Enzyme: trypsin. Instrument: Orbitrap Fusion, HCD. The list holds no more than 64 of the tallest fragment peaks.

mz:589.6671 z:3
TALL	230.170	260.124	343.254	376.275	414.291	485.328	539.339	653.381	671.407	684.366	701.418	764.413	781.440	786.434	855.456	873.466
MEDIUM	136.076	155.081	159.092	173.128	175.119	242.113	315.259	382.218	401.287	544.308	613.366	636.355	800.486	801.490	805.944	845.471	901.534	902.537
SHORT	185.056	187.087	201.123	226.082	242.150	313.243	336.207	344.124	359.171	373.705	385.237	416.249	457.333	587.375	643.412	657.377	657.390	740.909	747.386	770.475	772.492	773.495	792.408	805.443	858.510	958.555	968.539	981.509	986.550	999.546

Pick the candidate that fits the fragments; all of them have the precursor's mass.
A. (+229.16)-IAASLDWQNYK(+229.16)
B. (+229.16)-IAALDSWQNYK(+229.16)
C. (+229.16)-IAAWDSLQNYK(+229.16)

C, i.e. (+229.16)-IAAWDSLQNYK(+229.16). Matching b and y ions: 9 for A, 9 for B and 11 for C.

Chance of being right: 0.99
Marked peaks: {"immonium Y": 136.076, "immonium W": 159.092, "int(SL-CO)": 173.128, "int(SL)": 201.123, "tag ion": 230.170, "int(LQ)": 242.150, "a1": 315.259, "b1": 343.254, "y1": 376.275, "b2": 414.291, "a3": 457.333, "b3": 485.328, "y2": 539.339, "y3-NH3": 636.355, "a4": 643.412, "y3": 653.381, "b4": 671.407, "y4-NH3": 764.413, "y4": 781.440, "b5": 786.434, "a6": 845.471, "b6-H2O": 855.456, "b6": 873.466, "a7": 958.555, "b7-H2O": 968.539, "b7": 986.550}
Likely also present: (+229.16)-WQLLNDRPDLLR, 3+, precursor 590.01. Ions: y1 175.119, y3 401.287, b2 544.308, y5 613.366, b3 657.390, b4 770.475, b6 999.546